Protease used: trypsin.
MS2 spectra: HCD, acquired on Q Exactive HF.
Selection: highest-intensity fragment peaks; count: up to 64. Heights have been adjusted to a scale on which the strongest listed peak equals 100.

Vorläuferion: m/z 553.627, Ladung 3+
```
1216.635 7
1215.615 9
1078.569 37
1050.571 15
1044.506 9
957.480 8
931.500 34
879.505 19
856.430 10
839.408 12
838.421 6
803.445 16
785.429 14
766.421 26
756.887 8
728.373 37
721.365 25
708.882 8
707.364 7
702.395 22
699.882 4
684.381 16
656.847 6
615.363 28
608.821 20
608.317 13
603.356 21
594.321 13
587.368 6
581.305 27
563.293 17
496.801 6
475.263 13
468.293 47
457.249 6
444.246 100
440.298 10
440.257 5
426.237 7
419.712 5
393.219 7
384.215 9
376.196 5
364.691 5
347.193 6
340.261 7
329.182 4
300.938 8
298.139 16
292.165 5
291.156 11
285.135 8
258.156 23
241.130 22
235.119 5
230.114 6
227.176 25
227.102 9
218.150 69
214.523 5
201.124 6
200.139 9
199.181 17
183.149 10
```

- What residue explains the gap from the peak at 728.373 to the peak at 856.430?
  Taking the difference yields 128.057, in agreement with glutamine (Q), residue mass 128.059.

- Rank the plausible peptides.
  {"TRPIFSTQFHPEAK": "firm, 99%"}

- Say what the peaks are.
  y4 at 444.246, y2 at 218.150, b4 at 468.293, y6 at 728.373, b9 at 1078.569, b8 at 931.500, b5 at 615.363, y5 at 581.305, b12^2+ at 721.365, b2 at 258.156, b2-NH3 at 241.130, b6 at 702.395, y5-H2O at 563.293, int. PEA at 298.139, b6-H2O at 684.381, b7 at 803.445, a9 at 1050.571, b7-H2O at 785.429, b10^2+ at 608.317, y7-NH3 at 839.408, y5^2+ at 291.156, y7 at 856.430, a4 at 440.298, y9 at 1044.506, int. PE at 227.102, y2-H2O at 200.139, y8 at 957.480, int. FH at 285.135, b13^2+ at 756.887, y4-H2O at 426.237, b7-H2O^2+ at 393.219, y2-NH3 at 201.124, y3 at 347.193, b8-H2O^2+ at 457.249, int. TQ at 230.114, y7-H2O at 838.421, a5 at 587.368, b11^2+ at 656.847, y7-H2O^2+ at 419.712, int. HP at 235.119, y6^2+ at 364.691, y3-H2O at 329.182

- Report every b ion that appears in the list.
  b2, b4, b5, b6, b7, b8, b9, b10, b11, b12 and b13.

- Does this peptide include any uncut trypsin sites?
  No site was missed.

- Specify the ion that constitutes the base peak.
  The peak at m/z 444.246 is y4: the last 4 residues (PEAK), charge 1+.

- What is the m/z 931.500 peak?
  The peak at m/z 931.500 is the ion b8, which here means the first 8 residues (TRPIFSTQ), charge 1+.